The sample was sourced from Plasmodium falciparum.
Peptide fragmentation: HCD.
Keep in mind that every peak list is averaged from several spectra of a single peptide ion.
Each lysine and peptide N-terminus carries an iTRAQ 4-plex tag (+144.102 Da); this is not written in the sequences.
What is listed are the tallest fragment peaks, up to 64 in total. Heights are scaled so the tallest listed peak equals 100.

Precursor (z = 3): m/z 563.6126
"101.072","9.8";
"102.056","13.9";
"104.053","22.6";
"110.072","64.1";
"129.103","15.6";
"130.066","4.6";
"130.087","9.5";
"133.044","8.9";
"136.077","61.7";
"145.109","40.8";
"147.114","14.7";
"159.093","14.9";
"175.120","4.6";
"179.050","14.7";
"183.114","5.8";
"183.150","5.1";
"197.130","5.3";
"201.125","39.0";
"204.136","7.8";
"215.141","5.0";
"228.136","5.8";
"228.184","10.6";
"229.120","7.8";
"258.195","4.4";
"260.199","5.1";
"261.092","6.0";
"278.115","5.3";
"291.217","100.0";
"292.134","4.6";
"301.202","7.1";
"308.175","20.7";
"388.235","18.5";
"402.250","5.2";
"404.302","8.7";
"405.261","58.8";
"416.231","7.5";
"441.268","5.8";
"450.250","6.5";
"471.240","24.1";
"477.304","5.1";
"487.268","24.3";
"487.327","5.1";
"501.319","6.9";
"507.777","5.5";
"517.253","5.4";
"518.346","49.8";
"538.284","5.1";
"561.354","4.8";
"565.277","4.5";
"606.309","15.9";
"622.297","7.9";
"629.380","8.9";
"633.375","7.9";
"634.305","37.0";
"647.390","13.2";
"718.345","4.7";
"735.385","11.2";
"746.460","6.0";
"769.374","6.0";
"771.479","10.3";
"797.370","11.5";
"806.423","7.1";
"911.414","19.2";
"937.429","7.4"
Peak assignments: 291.217 = y1 +K; 405.261 = y2 +N; 518.346 = y3 +L; 647.390 = y4 +E; 308.175 = b1 +Y; 471.240 = b2 +Y; 634.305 = b3 +Y; 797.370 = b4 +Y; 911.414 = b5 +N; 388.235 = y2-NH3; 501.319 = y3-NH3; 629.380 = y4-H2O; 606.309 = a3; 769.374 = a4; 228.136 = internal-LN; 261.092 = internal-ME; 278.115 = internal-YN; 102.056 = E immonium; 104.053 = M immonium; 136.077 = Y immonium; 145.109 = cleaved tag
Best hit: YYYYNMELNK 0.99
Modified residues: only the fixed ones
Calculated monoisotopic mass: 1687.8160 Da
Share of listed intensity explained: 56%
Bond coverage: 9 of 9
Order not fixed by the main ion series: none